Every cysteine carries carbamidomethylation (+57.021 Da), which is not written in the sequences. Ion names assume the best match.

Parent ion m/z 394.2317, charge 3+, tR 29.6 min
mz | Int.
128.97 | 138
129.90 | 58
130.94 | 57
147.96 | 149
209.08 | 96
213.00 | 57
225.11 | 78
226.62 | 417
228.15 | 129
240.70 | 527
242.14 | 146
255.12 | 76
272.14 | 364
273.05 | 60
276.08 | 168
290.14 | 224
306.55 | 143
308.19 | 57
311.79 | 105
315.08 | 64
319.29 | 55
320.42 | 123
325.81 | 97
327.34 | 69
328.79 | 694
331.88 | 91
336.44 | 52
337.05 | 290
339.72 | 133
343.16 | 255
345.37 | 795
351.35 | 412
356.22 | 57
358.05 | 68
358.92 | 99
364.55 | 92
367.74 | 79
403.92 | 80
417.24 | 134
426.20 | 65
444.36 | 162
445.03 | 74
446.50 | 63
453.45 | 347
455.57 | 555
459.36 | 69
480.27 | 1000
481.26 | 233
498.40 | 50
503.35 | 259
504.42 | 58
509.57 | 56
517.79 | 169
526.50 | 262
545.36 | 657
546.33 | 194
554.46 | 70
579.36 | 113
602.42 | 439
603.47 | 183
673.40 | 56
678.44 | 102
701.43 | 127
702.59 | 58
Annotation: 147.96 (y1 +E), 276.08 (y2 +K), 503.35 (y4 +KV), 602.42 (y5 +V), 701.43 (y6 +V), 351.35 (y6^2), 455.57 (y8^2 +AH), 272.14 (b2 +RD), 343.16 (b3 +A), 480.27 (b4 +H), 240.70 (b4^2), 579.36 (b5 +V), 290.14 (b5^2), 678.44 (b6 +V), 339.72 (b6^2), 403.92 (b7^2 +K), 453.45 (b8^2 +V), 517.79 (b9^2 +K), 345.37 (b9^3), 255.12 (b2-NH3), 444.36 (b8-H2O^2), 481.26 (b4+i), 504.42 (y4+i), 603.47 (y5+i), 702.59 (y6+i)
First choice: RDAHVVKVKE
Conf.: secure
Next best: none
Mods: none
Formula: C51H89N17O15
Theoretical neutral mass: 1179.6724 Da
Precursor mass error: +0.7 ppm
Share of listed intensity explained: 57%
Cleavages seen: 8 of 9
Measured neutral mass: 1179.673 Da
Order taken from the database: R1-D2

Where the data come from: The sample was sourced from Schizosaccharomyces pombe OY26. Recorded for this sample: strain: oy26; material: whole cell lysate; extract: in-gel digest with GluC. enzyme=Glu-C. These are CID spectra acquired on LTQ Orbitrap Elite. Expect fragment mass errors of up to 0.5 m/z.